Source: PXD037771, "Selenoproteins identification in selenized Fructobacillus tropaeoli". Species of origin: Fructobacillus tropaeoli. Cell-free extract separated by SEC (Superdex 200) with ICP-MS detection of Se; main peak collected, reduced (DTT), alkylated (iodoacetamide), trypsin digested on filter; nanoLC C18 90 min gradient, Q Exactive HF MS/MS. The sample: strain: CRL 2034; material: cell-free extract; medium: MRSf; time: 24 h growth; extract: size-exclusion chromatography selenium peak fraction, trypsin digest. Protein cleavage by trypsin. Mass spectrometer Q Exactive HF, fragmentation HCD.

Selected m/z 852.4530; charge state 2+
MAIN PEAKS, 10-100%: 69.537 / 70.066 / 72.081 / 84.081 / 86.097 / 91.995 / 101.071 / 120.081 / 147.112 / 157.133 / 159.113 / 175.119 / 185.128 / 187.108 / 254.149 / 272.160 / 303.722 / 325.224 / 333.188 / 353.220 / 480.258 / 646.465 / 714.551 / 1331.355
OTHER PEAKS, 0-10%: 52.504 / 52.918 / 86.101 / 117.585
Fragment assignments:
- 70.066: imm(P)
- 72.081: imm(V)
- 86.097: imm(L/I)
- 101.071: imm(Q)
- 120.081: imm(F)
- 157.133: a2
- 159.113: SV-CO internal
- 175.119: y1
- 185.128: b2
- 187.108: SV internal
- 254.149: b3-H2O
- 272.160: b3
- 333.188: y3
- 353.220: b4-H2O
- 480.258: y4
Possible sequences: {"IASVTDGQPLLEFGTR": "fairly high"}
Chemical formula: C75H122N20O25
Calculated mass: 1702.8890 Da
Intensity explained: 67%
Backbone bonds with an ion: 5 of 15
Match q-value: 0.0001
Observed mass: 1702.891 Da
Residues whose order the peaks leave open: I1-A2, V4-E12, G14-T15